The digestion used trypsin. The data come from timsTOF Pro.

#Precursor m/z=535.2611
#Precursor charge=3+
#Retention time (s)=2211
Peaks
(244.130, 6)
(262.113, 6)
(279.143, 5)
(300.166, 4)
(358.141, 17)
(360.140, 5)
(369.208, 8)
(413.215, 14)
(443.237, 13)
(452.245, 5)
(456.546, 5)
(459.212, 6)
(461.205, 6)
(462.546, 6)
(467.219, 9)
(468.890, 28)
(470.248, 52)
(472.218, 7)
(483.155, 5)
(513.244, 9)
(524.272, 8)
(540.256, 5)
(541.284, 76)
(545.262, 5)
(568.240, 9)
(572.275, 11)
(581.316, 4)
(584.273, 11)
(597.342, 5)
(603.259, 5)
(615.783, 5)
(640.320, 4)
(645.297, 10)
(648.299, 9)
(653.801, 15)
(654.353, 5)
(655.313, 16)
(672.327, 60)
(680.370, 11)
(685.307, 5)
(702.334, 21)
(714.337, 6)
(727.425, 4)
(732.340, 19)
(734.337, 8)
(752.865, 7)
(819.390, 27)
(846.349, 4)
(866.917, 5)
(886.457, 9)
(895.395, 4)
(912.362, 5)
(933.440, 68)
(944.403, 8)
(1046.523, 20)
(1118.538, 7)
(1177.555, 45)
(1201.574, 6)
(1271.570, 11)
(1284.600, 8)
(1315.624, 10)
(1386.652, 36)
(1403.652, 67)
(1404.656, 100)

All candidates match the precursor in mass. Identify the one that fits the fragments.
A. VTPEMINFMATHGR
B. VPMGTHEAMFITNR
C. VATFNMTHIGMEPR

Chosen: A (VTPEMINFMATHGR).

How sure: 99%
Annotation:
358.141 → int(PEM)
452.245 → y4-H2O
467.219 → y8^2
470.248 → y4
540.256 → b5-H2O
541.284 → y5
645.297 → y11-NH3^2
653.801 → y11^2
672.327 → y6
702.334 → y12^2
732.340 → int(PEMINF)
752.865 → y13^2
819.390 → y7
933.440 → y8
1046.523 → y9
1177.555 → y10
1386.652 → y12-NH3
1403.652 → y12
1404.656 → y12 M+1